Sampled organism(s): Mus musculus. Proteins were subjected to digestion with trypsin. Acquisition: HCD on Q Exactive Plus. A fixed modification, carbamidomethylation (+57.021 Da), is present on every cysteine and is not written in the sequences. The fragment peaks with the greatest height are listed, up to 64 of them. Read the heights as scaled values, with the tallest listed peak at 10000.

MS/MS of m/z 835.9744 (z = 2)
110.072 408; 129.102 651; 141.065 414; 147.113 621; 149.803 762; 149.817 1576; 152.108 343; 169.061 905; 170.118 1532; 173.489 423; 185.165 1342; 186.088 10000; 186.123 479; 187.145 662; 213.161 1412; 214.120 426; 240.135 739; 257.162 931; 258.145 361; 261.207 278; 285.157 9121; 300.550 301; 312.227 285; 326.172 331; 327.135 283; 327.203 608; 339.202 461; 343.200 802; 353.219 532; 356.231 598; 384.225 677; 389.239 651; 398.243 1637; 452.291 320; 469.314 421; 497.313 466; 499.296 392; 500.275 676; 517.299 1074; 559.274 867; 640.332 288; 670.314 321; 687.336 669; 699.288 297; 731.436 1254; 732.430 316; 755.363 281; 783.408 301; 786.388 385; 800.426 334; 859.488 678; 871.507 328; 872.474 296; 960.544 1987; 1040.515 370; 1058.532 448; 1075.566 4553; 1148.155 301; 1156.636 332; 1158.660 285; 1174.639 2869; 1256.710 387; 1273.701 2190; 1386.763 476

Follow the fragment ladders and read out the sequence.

In neutral form, the 2+ precursor at m/z 835.9744 has a mass of 1669.934 Da.

y series, read from the C-terminus, beginning at water plus a proton (19.018):
y1 147.113: +128.095 = K
y3 389.239: +242.126 = possibly E + L/I, or K + N
y4 517.299: +128.060 = Q
y 731.436: +214.137 = possibly L/I + T
y 859.488: +128.052 = Q
y 960.544: +101.056 = T
y 1075.566: +115.022 = D
y 1174.639: +99.073 = V
y 1273.701: +99.062 = V
Intact peptide (MH+) less the final y ion: 397.24 = a gap of unknown composition

b series, N-terminal residue first, counted from a proton (1.007):
b2 186.088: +185.081 = possibly A + N, or G + Q
b3 285.157: +99.069 = V
b4 398.243: +113.086 = L/I
b5 497.313: +99.070 = V

These steps get as far as {185.081}VLVVDTQ{214.137}Q{242.126}K, leaving the gaps open. Read L as L or I.

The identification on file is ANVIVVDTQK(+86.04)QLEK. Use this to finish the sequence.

185.081 = AN (calculated 185.080)
214.137 = K(+86.04) (calculated 214.132)
242.126 = LE (calculated 242.127)
Peptide mass: 1669.925 Da (calculated).

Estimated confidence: high, 90%
Ions assigned:
147.113 → y1
389.239 → y3
517.299 → y4
731.436 → y5
859.488 → y6
960.544 → y7
1075.566 → y8
1174.639 → y9
1273.701 → y10
1386.763 → y11
186.088 → b2
285.157 → b3
398.243 → b4
497.313 → b5
129.102 → y1-H2O
258.145 → y2-H2O
499.296 → y4-H2O
500.275 → y4-NH3
1058.532 → y8-NH3
1156.636 → y9-H2O
169.061 → b2-NH3
257.162 → a3
469.314 → a5
185.165 → VI-CO internal
186.123 → NV-CO internal
213.161 → VI internal
214.120 → NV internal
312.227 → VIV internal
327.203 → NVI internal
343.200 → QK(+86.04) internal
559.274 → DTQK(+86.04) internal